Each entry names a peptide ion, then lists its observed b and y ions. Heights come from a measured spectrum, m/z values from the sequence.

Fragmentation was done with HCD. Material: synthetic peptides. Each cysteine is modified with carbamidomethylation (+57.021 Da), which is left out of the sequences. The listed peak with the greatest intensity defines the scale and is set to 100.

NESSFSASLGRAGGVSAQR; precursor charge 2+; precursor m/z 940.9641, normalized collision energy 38
```text
175.119,100% y1
244.093,87% b2
331.125,9% b3
579.821,8% y12 2+
615.339,10% y13 2+
658.855,11% y14 2+
674.358,27% y7
745.395,43% y8
775.905,9% y16 2+
819.421,63% y17 2+
1136.533,10% b11
```

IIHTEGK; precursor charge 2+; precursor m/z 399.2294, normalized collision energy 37
```text
147.113,62% y1
204.134,100% y2
286.145,58% y5 2+
333.177,21% y3
434.225,64% y4
571.283,27% y5
```

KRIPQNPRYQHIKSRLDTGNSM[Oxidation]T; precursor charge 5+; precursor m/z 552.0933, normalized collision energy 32
```text
120.066,68% y1
267.101,5% y2
285.203,4% b2
369.224,4% b6 2+
427.911,4% b10 3+
473.597,35% b11 3+
495.801,2% b8 2+
511.292,16% b12 3+
553.990,12% b13 3+
577.333,16% b9 2+
583.001,3% b14 3+
641.362,49% b10 2+
709.892,84% b11 2+
711.071,17% b17 3+
763.761,33% b19 3+
766.434,9% b12 2+
801.775,100% b20 3+
830.786,20% b21 3+
```

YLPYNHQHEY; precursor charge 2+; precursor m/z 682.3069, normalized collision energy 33
```text
182.081,8% y1
277.155,18% b2
311.124,3% y2
414.175,4% y6 2+
448.183,21% y3
495.707,8% y7 2+
544.233,100% y8 2+
576.241,11% y4
600.775,4% y9 2+
713.300,22% y5
827.343,27% y6
990.406,20% y7
1087.459,80% y8
```

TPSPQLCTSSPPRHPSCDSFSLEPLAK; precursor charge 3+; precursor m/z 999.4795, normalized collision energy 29
```text
147.113,13% y1
199.108,33% b2
218.150,27% y2
286.140,13% b3
331.234,6% y3
383.193,5% b4
428.287,100% y4
511.251,13% b5
557.329,10% y5
624.335,10% b6
725.848,11% y13 2+
757.445,6% y7
773.875,5% b14 2+
920.954,6% y16 2+
969.481,56% y17 2+
991.546,16% y9
1003.446,8% b18 2+
1012.997,15% y18 2+
1056.513,24% y19 2+
1107.036,20% y20 2+
1187.052,47% y21 2+
1220.555,7% b22 2+
1243.594,26% y22 2+
1285.076,34% b23 2+
1356.149,26% y24 2+
1399.665,18% y25 2+
1450.688,12% y13
1546.743,5% b14
```

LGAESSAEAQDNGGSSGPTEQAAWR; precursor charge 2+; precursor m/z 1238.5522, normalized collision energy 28
```text
171.113,5% b2
175.119,82% y1
242.150,12% b3
361.198,99% y2
371.193,24% b4
432.235,100% y3
458.225,16% b5
503.272,83% y4
545.257,14% b6
616.294,30% b7
631.331,84% y5
652.305,2% y13 2+
709.326,9% y14 2+
745.336,51% b8
760.374,36% y6
816.373,44% b9
830.869,3% y16 2+
861.421,7% y7
866.388,4% y17 2+
930.909,2% y18 2+
944.432,35% b10
958.474,65% y8
966.428,3% y19 2+
1009.944,4% y20 2+
1015.496,93% y9
1053.460,8% y21 2+
1059.459,31% b11
1102.528,63% y10
1117.981,3% y22 2+
1173.502,21% b12
1182.010,2% y24 2+
1189.560,37% y11
1230.523,81% b13
1246.581,36% y12
1287.545,8% b14
1303.603,64% y13
1374.577,7% b15
1417.646,47% y14
1461.609,6% b16
1518.630,5% b17
1532.672,60% y15
1660.731,38% y16
1716.731,2% b19
1731.768,39% y17
1845.773,4% b20
1860.811,18% y18
1931.848,8% y19
```

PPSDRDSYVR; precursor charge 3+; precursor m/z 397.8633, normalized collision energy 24
```text
175.119,2% y1
195.113,1% b2
274.187,1% y2
334.654,1% b6 2+
437.251,1% y3
455.723,1% y7 2+
459.701,1% b8 2+
499.239,8% y8 2+
509.235,1% b9 2+
524.283,2% y4
547.765,100% y9 2+
```